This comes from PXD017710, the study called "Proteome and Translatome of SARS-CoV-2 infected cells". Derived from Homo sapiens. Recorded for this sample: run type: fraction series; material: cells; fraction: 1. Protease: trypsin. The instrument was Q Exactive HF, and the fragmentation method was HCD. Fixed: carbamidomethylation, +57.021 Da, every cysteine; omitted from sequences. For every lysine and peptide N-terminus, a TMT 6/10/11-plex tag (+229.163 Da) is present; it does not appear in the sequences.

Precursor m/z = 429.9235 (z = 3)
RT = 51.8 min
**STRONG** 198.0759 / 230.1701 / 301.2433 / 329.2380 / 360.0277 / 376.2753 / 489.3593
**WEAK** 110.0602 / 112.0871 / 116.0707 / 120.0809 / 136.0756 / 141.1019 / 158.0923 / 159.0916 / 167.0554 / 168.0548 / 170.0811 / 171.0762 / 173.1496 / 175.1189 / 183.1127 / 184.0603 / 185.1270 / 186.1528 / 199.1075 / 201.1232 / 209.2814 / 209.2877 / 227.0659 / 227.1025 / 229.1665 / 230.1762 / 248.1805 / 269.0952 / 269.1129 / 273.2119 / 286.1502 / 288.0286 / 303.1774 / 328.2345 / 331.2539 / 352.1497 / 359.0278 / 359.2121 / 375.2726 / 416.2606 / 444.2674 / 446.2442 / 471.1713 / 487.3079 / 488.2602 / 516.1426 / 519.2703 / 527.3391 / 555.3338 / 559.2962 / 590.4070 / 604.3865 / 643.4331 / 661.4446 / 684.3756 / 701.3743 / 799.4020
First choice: VPEEDLK
Confidence: 0.99
Calculated monoisotopic mass: 1286.7488 Da; Share of listed intensity explained: 55%; Cleavages seen: 5 of 6; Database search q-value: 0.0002; From protein: T-complex protein 1 subunit eta (CCT7, Q99832); Position in protein: 314-320; Protein's organism: Homo sapiens; Order taken from the database: P2-E3
Explained peaks: PE-CO internal at 199.1075, PE internal at 227.1025, tag ion at 230.1701, a(1) at 301.2433, b(1) at 329.2380, y(1) at 376.2753, PEED internal at 471.1713, y(2) at 489.3593, a(3) at 527.3391, b(3) at 555.3338, y(3) at 604.3865, b(4) at 684.3756, b(5) at 799.4020